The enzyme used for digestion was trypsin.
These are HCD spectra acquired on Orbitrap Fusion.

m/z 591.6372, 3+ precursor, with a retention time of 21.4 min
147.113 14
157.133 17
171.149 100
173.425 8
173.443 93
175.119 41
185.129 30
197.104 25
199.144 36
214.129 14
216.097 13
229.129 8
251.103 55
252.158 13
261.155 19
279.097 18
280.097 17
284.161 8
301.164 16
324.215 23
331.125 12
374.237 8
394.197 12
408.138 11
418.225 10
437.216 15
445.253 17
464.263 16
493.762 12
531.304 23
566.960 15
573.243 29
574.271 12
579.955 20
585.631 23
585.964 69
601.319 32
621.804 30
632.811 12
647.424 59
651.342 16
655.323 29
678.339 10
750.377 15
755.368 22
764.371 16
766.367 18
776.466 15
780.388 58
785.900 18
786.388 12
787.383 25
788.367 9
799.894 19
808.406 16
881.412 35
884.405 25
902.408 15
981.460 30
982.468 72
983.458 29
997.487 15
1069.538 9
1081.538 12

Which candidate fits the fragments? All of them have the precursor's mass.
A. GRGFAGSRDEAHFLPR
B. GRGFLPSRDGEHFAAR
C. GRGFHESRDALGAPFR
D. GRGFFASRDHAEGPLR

B fits best.

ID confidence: 0.99
Matched peaks: y(1) = 175.119 | b(2)-NH3 = 197.104 | b(2) = 214.129 | y(2)-NH3 = 229.129 | y(5)++ = 301.164 | y(7)++ = 394.197 | b(4) = 418.225 | y(4) = 464.263 | b(9)++ = 493.762 | b(5) = 531.304 | parent-H2O+++ = 585.631 | parent-NH3+++ = 585.964 | y(5) = 601.319 | y(11)++ = 621.804 | b(12)++ = 655.323 | y(12)++ = 678.339 | b(14)-H2O++ = 755.368 | b(14)++ = 764.371 | y(14)++ = 780.388 | y(7) = 787.383 | b(15)++ = 799.894 | y(8)-H2O = 884.405 | y(8) = 902.408
Likely also present: VVTNDYNLNK/2 at m/z 590.30, with y(1) = 147.113 | b(2) = 199.144 | y(2) = 261.155 | y(3) = 374.237 | y(5) = 651.342 | y(6) = 766.367 | y(8) = 981.460